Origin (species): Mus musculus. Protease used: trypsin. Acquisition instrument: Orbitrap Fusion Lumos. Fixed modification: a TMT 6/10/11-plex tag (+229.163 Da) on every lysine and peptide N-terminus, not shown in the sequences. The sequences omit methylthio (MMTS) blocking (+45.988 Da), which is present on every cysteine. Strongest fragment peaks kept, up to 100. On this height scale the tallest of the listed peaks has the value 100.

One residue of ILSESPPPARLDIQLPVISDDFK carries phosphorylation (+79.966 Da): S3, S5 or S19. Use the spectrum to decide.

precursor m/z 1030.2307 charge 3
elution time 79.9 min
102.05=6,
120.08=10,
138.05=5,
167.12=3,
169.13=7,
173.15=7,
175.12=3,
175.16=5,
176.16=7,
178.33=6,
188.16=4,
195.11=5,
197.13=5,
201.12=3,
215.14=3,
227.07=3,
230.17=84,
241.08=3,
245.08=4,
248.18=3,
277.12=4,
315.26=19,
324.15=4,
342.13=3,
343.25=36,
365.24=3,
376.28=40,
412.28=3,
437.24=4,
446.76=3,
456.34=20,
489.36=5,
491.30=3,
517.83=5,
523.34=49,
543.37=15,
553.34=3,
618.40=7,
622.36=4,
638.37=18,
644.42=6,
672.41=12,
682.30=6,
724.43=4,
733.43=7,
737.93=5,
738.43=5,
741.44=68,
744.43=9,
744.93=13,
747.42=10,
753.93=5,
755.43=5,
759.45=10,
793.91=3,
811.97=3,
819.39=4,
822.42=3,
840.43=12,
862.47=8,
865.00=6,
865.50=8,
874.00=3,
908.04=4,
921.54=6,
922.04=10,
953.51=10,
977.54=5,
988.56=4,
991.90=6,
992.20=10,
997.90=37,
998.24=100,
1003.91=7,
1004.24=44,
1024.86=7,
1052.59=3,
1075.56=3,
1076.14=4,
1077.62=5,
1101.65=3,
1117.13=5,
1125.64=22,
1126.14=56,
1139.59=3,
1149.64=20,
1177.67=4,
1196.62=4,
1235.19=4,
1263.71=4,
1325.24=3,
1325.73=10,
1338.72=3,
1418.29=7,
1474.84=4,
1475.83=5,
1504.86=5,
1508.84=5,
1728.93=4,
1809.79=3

ion(s): b3+ at 543.37 and b4+ at 672.41 | fits: S5 | does not fit: S3. Supporting ion data: y5+ at 840.43, y18++ at 1125.64 and y8+ at 1149.64. Fit: S5, not S19. The location is S5: ILSES(+79.97)PPPARLDIQLPVISDDFK.

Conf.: 0.99
Peaks accounted for: {"Imm-E": 102.05, "Imm-F": 120.08, "intact tag": 230.17, "a1+": 315.26, "b1+": 343.25, "y1+": 376.28, "b2+": 456.34, "y2+": 523.34, "b3+": 543.37, "y3+": 638.37, "a4+": 644.42, "b4+": 672.41, "b5-H3PO4+": 741.44, "b12-H3PO4++": 744.43, "b12-H3PO4++ M+1": 744.93, "y5-H2O+": 822.42, "y5+": 840.43, "b14-H3PO4++": 865.00, "b14-H3PO4++ M+1": 865.50, "b15-H3PO4++": 921.54, "b15-H3PO4++ M+1": 922.04, "y6+": 953.51, "y7+": 1052.59, "b18-H3PO4++": 1076.14, "y18-NH3++": 1117.13, "y18++": 1125.64, "y18++ M+1": 1126.14, "y8+": 1149.64}